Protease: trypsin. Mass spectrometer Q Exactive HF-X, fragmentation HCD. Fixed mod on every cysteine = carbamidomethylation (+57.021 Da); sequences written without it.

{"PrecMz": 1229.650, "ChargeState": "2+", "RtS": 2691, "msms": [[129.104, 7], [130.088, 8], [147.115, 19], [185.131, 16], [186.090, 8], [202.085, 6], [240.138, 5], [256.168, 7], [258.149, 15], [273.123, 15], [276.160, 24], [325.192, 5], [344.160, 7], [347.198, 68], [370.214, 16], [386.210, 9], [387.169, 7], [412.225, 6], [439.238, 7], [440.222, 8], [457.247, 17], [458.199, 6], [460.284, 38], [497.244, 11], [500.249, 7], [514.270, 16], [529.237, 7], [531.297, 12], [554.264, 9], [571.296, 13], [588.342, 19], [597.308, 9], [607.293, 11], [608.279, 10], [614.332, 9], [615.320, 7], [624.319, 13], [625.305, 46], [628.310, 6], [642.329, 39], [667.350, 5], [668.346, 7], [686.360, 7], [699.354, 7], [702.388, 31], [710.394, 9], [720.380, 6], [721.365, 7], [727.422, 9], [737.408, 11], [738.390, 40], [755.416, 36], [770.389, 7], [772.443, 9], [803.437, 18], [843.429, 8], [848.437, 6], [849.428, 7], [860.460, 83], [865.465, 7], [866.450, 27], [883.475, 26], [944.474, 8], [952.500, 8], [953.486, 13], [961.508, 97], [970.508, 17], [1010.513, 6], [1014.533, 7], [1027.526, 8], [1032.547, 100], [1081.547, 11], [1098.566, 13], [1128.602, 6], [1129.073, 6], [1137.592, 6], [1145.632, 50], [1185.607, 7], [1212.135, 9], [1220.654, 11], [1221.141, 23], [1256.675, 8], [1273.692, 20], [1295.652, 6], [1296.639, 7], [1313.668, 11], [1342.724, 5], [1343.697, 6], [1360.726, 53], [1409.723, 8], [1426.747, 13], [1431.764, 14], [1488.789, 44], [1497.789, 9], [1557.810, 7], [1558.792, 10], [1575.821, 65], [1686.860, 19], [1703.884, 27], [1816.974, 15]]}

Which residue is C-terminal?
Lysine (K)

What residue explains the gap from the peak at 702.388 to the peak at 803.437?
Gap 101.049: threonine (T), residue mass 101.048.

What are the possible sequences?
LAANSGQLQSGASQLATGTNQLAEK
Match confidence: secure, 99%

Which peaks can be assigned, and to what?
147.115 = y1+ +K; 276.160 = y2+ +E; 347.198 = y3+ +A; 460.284 = y4+ +L; 588.342 = y5+ +Q; 702.388 = y6+ +N; 803.437 = y7+ +T; 860.460 = y8+ +G; 961.508 = y9+ +T; 1032.547 = y10+ +A; 1145.632 = y11+ +L; 1273.692 = y12+ +Q; 1360.726 = y13+ +S; 1431.764 = y14+ +A; 1488.789 = y15+ +G; 1575.821 = y16+ +S; 1703.884 = y17+ +Q; 1816.974 = y18+ +L; 1137.592 = y23++; 185.131 = b2+ +LA; 256.168 = b3+ +A; 370.214 = b4+ +N; 457.247 = b5+ +S; 514.270 = b6+ +G; 642.329 = b7+ +Q; 755.416 = b8+ +L; 883.475 = b9+ +Q; 970.508 = b10+ +S; 1027.526 = b11+ +G; 1098.566 = b12+ +A; 1185.607 = b13+ +S; 1313.668 = b14+ +Q; 1426.747 = b15+ +L; 1497.789 = b16+ +A; 129.104 = y1-H2O+; 130.088 = y1-NH3+; 258.149 = y2-H2O+; 843.429 = y8-NH3+; 944.474 = y9-NH3+; 1014.533 = y10-H2O+; 1128.602 = y11-NH3+; 1256.675 = y12-NH3+; 1342.724 = y13-H2O+; 1343.697 = y13-NH3+; 1557.810 = y16-H2O+; 1558.792 = y16-NH3+; 1686.860 = y17-NH3+; 1129.073 = y23-NH3++; 439.238 = b5-H2O+; 440.222 = b5-NH3+; 497.244 = b6-NH3+; 624.319 = b7-H2O+; 625.305 = b7-NH3+; 737.408 = b8-H2O+; 738.390 = b8-NH3+; 865.465 = b9-H2O+; 866.450 = b9-NH3+; 952.500 = b10-H2O+; 953.486 = b10-NH3+; 1010.513 = b11-NH3+; 1081.547 = b12-NH3+; 1295.652 = b14-H2O+; 1296.639 = b14-NH3+; 1409.723 = b15-NH3+; 614.332 = a7+; 727.422 = a8+; 1220.654 = p-H2O++; 1221.141 = p-NH3++; 186.090 = int(AN); 202.085 = int(NS); 273.123 = int(ANS); 344.160 = int(TNQ); 386.210 = int(SGQL); 387.169 = int(NSGQ)

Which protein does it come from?
DUF3533 domain-containing protein (CNY62_10270, A0A291C051, Brochothrix thermosphacta), residues 632 to 656; number of other genes with the same peptide: 1.